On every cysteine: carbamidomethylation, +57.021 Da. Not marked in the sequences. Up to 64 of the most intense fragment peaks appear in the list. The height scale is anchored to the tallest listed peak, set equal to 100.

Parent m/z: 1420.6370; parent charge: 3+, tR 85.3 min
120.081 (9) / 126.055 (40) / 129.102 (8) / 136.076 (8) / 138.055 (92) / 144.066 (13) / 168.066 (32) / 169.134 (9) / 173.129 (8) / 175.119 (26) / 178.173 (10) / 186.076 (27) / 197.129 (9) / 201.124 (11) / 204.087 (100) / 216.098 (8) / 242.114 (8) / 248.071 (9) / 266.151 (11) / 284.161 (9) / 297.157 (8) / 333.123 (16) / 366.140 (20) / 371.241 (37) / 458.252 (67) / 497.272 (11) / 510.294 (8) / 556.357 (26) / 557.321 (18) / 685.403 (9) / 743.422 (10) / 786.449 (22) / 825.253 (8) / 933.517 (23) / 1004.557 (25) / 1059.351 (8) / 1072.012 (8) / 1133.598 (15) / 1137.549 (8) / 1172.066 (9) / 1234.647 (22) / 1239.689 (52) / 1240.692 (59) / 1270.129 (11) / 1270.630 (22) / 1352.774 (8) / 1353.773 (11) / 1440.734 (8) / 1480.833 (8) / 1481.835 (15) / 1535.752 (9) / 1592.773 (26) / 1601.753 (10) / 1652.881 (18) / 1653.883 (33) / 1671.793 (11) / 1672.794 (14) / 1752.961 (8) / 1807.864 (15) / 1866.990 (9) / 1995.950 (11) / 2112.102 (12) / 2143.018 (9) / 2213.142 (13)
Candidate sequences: {"SCGSSCADSFVSSSSSQPVSIFSTSQGDWTEAFTEGKPVR": "fairly high"}
Mods: only the fixed ones; Mass error: +4.6 ppm; Matched intensity: 37%; Bond coverage: 19 of 39; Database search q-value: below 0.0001; Neutral mass: 4258.889 Da
Peak identities: y(8)-18^2 at 458.252, y(3) at 371.241, y(1) at 175.119, y(5) at 556.357, y(14) at 1592.773, y(9) at 1004.557, y(8) at 933.517, y(7) at 786.449, y(23)^2 isotope at 1270.630, y(11) at 1234.647, y(10) at 1133.598, y(16) at 1807.864, y(23)^2 at 1270.129, y(18) at 1995.950, int PVS-18 at 266.151, y(6) at 685.403, b(2) at 248.071, y(21)^2 at 1172.066, int PVS at 284.161, y(19) at 2143.018, y(13) at 1535.752, immonium F at 120.081, y(19)^2 at 1072.012, b(10) at 1059.351, b(8) at 825.253

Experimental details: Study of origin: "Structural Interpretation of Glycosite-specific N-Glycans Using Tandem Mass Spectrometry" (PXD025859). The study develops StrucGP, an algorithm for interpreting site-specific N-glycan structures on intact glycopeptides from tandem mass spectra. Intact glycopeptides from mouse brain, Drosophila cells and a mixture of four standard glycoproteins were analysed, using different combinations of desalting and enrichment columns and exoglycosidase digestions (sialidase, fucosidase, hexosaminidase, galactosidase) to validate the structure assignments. Sample conditions: organism: Mus musculus; material: brain; treatment: untreated; extract: MAX glycopeptide enrichment. Proteolytic enzyme: trypsin. The measurements used Orbitrap Fusion Lumos as the mass spectrometer and HCD for fragmentation.